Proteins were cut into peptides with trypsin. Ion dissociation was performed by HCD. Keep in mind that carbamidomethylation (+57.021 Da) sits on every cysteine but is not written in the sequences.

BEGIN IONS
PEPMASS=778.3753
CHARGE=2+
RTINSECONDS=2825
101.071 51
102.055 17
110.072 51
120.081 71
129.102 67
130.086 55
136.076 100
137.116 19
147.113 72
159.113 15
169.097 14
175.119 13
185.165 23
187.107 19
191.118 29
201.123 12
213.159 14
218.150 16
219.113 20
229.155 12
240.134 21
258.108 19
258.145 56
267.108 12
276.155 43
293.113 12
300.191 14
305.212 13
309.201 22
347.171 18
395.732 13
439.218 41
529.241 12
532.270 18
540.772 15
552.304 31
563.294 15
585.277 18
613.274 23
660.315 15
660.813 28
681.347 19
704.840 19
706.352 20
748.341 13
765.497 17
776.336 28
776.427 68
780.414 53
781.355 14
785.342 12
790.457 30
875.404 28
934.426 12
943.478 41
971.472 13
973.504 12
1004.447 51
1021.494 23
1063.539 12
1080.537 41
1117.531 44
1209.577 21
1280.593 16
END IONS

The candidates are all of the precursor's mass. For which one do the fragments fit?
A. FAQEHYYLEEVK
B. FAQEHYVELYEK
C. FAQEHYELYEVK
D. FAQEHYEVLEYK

Option: B; peptide: FAQEHYVELYEK. Matched b and y ions stand at 11 for A, 19 for B, 11 for C and 15 for D.

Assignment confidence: near certain, 99%
Marked peaks: 136.076 imm(Y); 147.113 y1; 120.081 imm(F); 129.102 y1-H2O; 258.145 y2-H2O; 130.086 y1-NH3; 780.414 y6; 110.072 imm(H); 101.071 imm(Q); 1004.447 b8; 1117.531 b9; 276.155 y2; 1080.537 y8; 943.478 y7; 439.218 y3; 552.304 y4; 191.118 a2; 660.813 y10-NH3++; 776.336 b6; 875.404 b7; 613.274 b5; 1209.577 y9; 219.113 b2; 704.840 y11++; 681.347 y5; 258.108 internal QE; 585.277 a5; 347.171 b3; 102.055 imm(E); 1280.593 b10; 660.315 y10-H2O++; 540.772 y8++; 748.341 a6; 267.108 internal EH; 529.241 internal EHYV; 293.113 internal YE